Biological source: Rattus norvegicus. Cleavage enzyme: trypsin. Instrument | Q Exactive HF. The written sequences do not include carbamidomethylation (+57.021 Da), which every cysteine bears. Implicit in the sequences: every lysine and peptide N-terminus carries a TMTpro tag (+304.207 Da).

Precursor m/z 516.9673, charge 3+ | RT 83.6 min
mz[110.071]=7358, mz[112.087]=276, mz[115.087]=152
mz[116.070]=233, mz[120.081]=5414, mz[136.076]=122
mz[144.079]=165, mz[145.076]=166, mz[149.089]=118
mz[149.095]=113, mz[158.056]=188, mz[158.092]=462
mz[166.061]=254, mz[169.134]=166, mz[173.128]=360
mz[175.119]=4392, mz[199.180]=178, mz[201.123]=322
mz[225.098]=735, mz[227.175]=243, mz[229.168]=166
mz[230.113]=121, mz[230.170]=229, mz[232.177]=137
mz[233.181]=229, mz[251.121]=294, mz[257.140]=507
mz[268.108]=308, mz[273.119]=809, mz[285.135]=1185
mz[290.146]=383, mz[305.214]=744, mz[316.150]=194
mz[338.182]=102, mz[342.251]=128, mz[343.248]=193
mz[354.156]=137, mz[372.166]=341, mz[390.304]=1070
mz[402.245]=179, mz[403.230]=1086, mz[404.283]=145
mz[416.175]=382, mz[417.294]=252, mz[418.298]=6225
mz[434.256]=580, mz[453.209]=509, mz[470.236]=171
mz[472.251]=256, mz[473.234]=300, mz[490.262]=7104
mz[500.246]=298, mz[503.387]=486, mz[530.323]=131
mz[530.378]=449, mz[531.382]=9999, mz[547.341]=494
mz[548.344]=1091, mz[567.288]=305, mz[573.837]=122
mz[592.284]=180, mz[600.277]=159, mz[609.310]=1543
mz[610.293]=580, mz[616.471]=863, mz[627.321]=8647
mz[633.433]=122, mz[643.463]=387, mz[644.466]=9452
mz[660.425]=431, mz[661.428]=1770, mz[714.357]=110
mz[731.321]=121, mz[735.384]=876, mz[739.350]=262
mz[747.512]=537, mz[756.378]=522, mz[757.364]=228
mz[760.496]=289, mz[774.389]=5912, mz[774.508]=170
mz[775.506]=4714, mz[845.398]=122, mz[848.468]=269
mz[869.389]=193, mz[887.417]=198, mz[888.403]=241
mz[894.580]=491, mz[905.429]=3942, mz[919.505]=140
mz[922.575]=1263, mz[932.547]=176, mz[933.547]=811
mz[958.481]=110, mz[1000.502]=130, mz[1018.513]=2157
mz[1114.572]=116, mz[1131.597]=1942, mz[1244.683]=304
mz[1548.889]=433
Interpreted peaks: 110.07 immonium H, 112.09 immonium R-NH3, 120.08 immonium F, 158.09 y(1)-NH3, 173.13 int SL-CO, 175.12 y(1), 199.18 int LL-CO, 201.12 int SL, 225.10 int HS, 227.18 int LL, 257.14 int FH-CO, 273.12 y(2)-NH3, 285.14 int FH, 290.15 y(2), 305.21 intact tag, 316.15 int SLD, 338.18 int HSL, 354.16 int FHS-H2O, 372.17 int FHS, 390.30 a(1), 403.23 y(3), 416.18 int MFH, 418.30 b(1), 453.21 int HSLD, 472.25 y(4)-H2O, 473.23 y(4)-NH3, 490.26 y(4), 503.39 a(2), 530.32 b(6)++, 531.38 b(2), 573.84 b(7)++, 609.31 y(5)-H2O, 610.29 y(5)-NH3, 616.47 a(3), 627.32 y(5), 644.47 b(3), 747.51 a(4), 756.38 y(6)-H2O, 757.36 y(6)-NH3, 774.39 y(6), 775.51 b(4), 887.42 y(7)-H2O, 888.40 y(7)-NH3, 894.58 a(5), 905.43 y(7), 922.58 b(5), 1000.50 y(8)-H2O, 1018.51 y(8), 1114.57 y(9)-NH3, 1131.60 y(9), 1548.89 parent
Peptide candidates: {"LLLMFHSLDR": "99%"}
PTMs: only the fixed ones
Molecular formula: C65[13C]7H118N16[15N]2O17S
Calculated mass: 1547.8819 Da
Precursor error: -1.2 ppm
Bond coverage: 9 of 9
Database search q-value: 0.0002